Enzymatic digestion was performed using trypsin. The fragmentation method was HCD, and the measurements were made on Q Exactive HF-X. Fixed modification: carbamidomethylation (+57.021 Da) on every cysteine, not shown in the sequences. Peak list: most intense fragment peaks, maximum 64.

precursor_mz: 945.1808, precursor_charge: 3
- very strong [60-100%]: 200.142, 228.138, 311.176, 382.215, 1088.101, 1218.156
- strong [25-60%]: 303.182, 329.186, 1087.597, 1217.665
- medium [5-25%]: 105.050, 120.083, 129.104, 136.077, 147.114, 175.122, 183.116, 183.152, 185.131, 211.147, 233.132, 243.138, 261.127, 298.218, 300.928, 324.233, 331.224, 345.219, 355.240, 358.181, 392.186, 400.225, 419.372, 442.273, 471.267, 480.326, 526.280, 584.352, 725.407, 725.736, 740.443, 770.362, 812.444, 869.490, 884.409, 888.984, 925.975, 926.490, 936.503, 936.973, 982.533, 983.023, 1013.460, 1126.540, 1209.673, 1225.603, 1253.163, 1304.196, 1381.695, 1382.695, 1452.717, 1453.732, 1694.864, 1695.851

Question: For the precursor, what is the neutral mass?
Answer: 2832.521 Da, from (m/z − 1.00728) × 3.

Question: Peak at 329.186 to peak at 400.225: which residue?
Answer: The gap amounts to 71.039; the matching residue is alanine (A) at residue mass 71.037.

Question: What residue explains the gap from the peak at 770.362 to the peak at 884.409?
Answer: It works out to 114.047, which fits asparagine (N) (residue mass 114.043).

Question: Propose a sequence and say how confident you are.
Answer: NLTAPYPILGVEIAGVVIENHSQDQR (prob. 99%)

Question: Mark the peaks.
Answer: {"Imm-Y": 136.08, "y1": 175.12, "int. PI-CO": 183.15, "int. IA": 185.13, "a2": 200.14, "int. PI": 211.15, "b2": 228.14, "int. PY-CO": 233.13, "int. EI": 243.14, "int. PY": 261.13, "y2": 303.18, "b3-H2O": 311.18, "int. PIL": 324.23, "b3": 329.19, "int. PYP": 358.18, "b4-H2O": 382.22, "b4": 400.23, "int. PYPI": 471.27, "int. PILGV": 480.33, "int. PYPIL": 584.35, "y6": 770.36, "y7": 884.41, "y17²⁺": 925.98, "y18²⁺": 982.53, "y8": 1013.46, "y20²⁺": 1087.60, "y20²⁺ iso1": 1088.10, "y9": 1126.54, "y22²⁺": 1217.67, "y22²⁺ iso1": 1218.16, "y10": 1225.60, "y23²⁺": 1253.16, "y12": 1381.70, "y12 iso1": 1382.70, "y13": 1452.72, "y13 iso1": 1453.73, "y15": 1694.86}

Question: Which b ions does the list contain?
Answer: b2, b3 and b4.